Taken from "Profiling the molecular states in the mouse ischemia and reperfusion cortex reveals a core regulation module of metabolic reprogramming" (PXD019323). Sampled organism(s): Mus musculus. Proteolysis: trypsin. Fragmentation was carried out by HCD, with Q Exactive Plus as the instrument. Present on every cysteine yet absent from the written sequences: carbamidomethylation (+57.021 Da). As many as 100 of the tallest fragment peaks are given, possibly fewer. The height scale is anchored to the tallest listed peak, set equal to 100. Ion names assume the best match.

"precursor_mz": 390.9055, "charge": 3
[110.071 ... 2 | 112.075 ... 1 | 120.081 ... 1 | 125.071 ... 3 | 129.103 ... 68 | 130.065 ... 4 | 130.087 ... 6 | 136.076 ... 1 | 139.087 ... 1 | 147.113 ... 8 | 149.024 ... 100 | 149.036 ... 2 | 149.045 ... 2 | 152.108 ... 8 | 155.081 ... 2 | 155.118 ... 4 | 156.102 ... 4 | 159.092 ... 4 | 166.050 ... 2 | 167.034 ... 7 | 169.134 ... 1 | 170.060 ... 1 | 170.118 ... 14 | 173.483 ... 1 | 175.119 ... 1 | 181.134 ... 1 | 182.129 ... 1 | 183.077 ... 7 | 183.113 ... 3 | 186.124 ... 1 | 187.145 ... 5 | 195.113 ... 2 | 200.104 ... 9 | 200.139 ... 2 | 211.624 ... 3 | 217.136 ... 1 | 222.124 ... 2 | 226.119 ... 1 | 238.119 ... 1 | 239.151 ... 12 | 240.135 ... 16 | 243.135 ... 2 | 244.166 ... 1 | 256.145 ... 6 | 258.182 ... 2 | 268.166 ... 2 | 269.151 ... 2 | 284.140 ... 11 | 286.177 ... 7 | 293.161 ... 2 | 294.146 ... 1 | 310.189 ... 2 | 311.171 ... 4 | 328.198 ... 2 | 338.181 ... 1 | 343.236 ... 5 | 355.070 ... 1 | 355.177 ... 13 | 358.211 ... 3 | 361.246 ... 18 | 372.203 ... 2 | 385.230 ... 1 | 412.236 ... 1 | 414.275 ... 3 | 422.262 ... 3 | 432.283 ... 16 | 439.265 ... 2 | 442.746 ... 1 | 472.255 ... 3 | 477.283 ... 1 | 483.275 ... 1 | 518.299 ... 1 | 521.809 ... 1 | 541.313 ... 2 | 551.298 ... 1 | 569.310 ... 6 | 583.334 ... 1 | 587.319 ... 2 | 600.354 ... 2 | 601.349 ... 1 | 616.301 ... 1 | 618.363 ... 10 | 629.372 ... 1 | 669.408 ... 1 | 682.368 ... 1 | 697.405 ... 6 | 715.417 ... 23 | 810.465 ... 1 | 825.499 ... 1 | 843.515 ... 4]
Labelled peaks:
129.10 → y1-H2O
130.09 → y1-NH3
147.11 → y1
159.09 → imm W
182.13 → b2-H2O
183.11 → b2-NH3
200.14 → b2
310.19 → b3-H2O
311.17 → b3-NH3
328.20 → b3
343.24 → y2-H2O
355.18 → int(PWA)
358.21 → y5++
361.25 → y2
385.23 → parent-NH3+++
412.24 → int(KPW)
414.28 → y3-H2O
422.26 → y6++
432.28 → y3
439.27 → b4-NH3
472.26 → int(WAK(hib))
483.28 → int(KPWA)
521.81 → y8++
569.31 → int(PWAK(hib))
600.35 → y4-H2O
618.36 → y4
715.42 → y5
810.47 → b7
843.52 → y6
Top hit: KAQKPWAK(hib)K
Probability correct: 90%
Modified residues: hydroxyisobutyrylation on K8; Monoisotopic mass: 1169.6921 Da; Backbone bonds with an ion: 8 of 8; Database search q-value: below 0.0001; Order taken from the database: none